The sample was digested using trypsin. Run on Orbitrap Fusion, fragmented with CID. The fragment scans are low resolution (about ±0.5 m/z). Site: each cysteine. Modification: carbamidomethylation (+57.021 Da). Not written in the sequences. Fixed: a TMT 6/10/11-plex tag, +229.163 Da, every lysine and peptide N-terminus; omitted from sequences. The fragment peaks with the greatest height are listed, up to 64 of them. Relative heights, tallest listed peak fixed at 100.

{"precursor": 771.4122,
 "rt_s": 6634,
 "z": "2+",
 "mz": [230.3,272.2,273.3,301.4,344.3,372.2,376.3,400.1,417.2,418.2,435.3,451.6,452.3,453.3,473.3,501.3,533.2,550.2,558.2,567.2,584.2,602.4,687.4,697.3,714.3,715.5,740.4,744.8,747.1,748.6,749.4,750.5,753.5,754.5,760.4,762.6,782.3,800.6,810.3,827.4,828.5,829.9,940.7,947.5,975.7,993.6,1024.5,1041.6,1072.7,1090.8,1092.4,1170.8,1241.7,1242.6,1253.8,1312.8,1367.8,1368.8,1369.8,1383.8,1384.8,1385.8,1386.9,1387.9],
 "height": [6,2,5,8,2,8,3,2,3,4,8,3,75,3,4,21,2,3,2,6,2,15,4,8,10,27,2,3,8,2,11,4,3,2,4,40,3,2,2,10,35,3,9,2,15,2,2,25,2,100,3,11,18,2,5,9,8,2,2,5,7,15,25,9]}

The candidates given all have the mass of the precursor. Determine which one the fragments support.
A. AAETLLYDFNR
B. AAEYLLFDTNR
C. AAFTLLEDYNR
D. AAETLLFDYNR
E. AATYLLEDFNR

D, AAETLLFDYNR.

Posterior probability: 0.99
Peak labels:
y2-NH3	272.2
a1	273.3
b1	301.4
a2	344.3
b2	372.2
y3-NH3	435.3
y3	452.3
y3 isotope	453.3
a3	473.3
b3	501.3
y4	567.2
b4-H2O	584.2
b4	602.4
a5	687.4
y5	714.3
b5	715.5
precursor-H2O²⁺	762.6
a6	800.6
y6	827.4
b6	828.5
y7	940.7
b7	975.7
y8	1041.6
b8-H2O	1072.7
b8	1090.8
y9	1170.8
y10	1241.7
y10 isotope	1242.6
b9	1253.8
b10	1367.8
b10 isotope	1368.8